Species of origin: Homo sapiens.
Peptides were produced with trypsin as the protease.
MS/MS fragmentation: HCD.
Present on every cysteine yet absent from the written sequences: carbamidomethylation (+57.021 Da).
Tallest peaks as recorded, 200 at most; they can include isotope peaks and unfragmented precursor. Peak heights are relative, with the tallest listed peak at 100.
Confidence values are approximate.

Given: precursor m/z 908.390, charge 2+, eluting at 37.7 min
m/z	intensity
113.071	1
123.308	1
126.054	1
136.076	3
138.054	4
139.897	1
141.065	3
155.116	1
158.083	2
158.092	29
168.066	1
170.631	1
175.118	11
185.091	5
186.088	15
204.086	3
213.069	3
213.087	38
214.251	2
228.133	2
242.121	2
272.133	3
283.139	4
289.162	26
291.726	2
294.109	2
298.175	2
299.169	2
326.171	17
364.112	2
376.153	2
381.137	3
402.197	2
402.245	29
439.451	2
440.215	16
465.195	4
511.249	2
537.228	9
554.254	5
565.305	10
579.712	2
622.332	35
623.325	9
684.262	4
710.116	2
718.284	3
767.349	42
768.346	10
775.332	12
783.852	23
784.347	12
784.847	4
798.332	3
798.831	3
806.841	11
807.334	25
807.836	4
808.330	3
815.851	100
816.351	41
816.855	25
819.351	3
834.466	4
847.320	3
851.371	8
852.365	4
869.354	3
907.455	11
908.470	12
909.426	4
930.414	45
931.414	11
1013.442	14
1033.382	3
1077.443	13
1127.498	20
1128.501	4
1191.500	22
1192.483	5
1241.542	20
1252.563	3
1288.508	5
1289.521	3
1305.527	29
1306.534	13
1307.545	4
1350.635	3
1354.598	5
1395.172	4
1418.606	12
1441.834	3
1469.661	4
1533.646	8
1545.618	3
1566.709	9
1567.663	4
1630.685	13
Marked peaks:
175.118 → y1 +R
289.162 → y2 +N
402.245 → y3 +I
565.305 → y4 +Y
622.332 → y5 +G
1191.500 → y9
1305.527 → y10 +N
1418.606 → y11 +L
1533.646 → y12 +D
1630.685 → y13 +P
815.851 → y13²⁺
851.371 → y14²⁺ +A
186.088 → b2 +NA
283.139 → b3 +P
511.249 → b5 +DL
272.133 → y2-NH3
1288.508 → y10-NH3
806.841 → y13-H2O²⁺
807.334 → y13-NH3²⁺
381.137 → b4-NH3
158.092 → a2
185.091 → int. PD-CO
213.087 → int. PD
228.133 → int. LN
326.171 → int. PDL
440.215 → int. PDLN
136.076 → Imm-Y
807.836 → y13-NH3²⁺ M+1
816.351 → y13²⁺ M+1
816.855 → y13²⁺ M+2
1289.521 → y10-NH3 M+1
1306.534 → y10 M+1
1307.545 → y10 M+2
Best hit: NAPDLNN(+0.98)MYCGYINR
P(correct): 98%
Alternative assignments: none
Formula: C76H114N22O26S2
Calculated mass: 1814.7716 Da
Matched intensity: 58%
Measured neutral mass: 1814.765 Da
Order taken from the database: N7-C10